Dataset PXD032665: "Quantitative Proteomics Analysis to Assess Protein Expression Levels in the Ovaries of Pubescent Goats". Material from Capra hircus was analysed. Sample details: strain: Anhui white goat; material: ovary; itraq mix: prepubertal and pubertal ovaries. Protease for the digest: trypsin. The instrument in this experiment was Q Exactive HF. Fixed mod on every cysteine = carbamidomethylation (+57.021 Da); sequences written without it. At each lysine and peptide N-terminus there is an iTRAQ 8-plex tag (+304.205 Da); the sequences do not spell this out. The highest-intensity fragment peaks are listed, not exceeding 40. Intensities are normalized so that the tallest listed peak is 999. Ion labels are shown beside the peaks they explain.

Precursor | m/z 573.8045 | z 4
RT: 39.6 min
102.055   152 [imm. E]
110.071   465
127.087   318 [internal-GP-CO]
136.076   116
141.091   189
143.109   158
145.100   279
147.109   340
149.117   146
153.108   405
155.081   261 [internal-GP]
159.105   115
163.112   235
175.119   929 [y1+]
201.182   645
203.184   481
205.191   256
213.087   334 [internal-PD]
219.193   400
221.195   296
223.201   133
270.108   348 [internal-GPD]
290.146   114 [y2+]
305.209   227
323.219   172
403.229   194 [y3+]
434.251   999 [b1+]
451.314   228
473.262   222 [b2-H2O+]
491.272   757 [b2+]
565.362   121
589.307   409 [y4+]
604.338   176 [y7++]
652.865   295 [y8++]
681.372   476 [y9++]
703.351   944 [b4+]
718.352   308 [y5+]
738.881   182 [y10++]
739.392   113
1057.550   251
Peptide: EGPDLDGPGKEWLDR
Confidence: 0.99
Backbone bonds with an ion: 12 of 14 | Stretches of unproven order: P3-D4, G9-K10